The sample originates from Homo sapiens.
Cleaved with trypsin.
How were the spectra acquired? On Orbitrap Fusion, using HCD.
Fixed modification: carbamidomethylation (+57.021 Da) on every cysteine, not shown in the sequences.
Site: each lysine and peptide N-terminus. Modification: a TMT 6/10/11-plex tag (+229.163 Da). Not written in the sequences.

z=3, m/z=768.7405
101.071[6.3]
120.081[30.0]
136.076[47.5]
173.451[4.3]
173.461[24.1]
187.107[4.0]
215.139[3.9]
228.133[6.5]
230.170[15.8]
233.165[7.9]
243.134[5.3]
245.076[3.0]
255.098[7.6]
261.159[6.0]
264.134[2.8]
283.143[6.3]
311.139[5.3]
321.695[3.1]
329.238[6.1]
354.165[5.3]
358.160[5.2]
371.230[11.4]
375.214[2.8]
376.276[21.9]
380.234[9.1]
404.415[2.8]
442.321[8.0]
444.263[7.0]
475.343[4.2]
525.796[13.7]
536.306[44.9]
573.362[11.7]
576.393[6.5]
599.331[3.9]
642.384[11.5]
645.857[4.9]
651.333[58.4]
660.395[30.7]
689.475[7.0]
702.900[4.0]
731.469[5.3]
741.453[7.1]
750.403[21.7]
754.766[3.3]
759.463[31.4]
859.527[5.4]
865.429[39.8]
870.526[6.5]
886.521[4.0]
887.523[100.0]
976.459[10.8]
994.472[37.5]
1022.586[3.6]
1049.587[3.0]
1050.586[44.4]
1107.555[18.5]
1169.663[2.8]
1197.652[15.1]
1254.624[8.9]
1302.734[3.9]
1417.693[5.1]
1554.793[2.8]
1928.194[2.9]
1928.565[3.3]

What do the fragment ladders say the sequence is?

The precursor at m/z 768.7405, charge 3+, has a neutral mass of 2303.200 Da.

y ions in order from the C-terminus, measured from water plus a proton (19.018):
y1 376.276: +357.258 = K(+229.16)
y2 536.306: +160.030 = C(+57.02)
y3 651.333: +115.027 = D
y4 750.403: +99.070 = V
y5 865.429: +115.026 = D
y6 994.472: +129.043 = E
y7 1107.555: +113.083 = L/I
y8 1254.624: +147.069 = F
y9 1417.693: +163.069 = Y
End of the y ladder to MH+: 886.51 = unidentified residues

b-ion ladder, read starting at the N-terminus, from a single proton (1.007):
b1 329.238: +328.231 = V with the terminal +229.16
b2 442.321: +113.083 = L/I
b3 573.362: +131.041 = M
b4 660.395: +87.033 = S
b5 759.463: +99.068 = V
b6 887.523: +128.060 = Q
b7 1050.586: +163.063 = Y
b8 1197.652: +147.066 = F

Assigned peptide VLMSVQYFLEDVDCK, theoretical mass 2303.195 Da. Note that the steps do not separate L from I.

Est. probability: 0.99
Fragment ions:
887.523  b6+
651.333  y3+
136.076  Y immonium
536.306  y2+
1050.586  b7+
865.429  y5+
994.472  y6+
759.463  b5+
660.395  b4+
120.081  F immonium
376.276  y1+
750.403  y4+
1107.555  y7+
230.170  tag ion
1197.652  b8+
573.362  b3+
642.384  b4-H2O+
976.459  y6-H2O+
1254.624  y8+
442.321  b2+
233.165  internal-FL-CO
741.453  b5-H2O+
228.133  internal-VQ
283.143  internal-YF-CO
101.071  Q immonium
329.238  b1+
261.159  internal-FL
859.527  a6+
731.469  a5+
243.134  internal-LE
311.139  internal-YF
358.160  internal-LED
1417.693  y9+
187.107  internal-SV
215.139  internal-LE-CO
1022.586  a7+
245.076  internal-ED
1169.663  a8+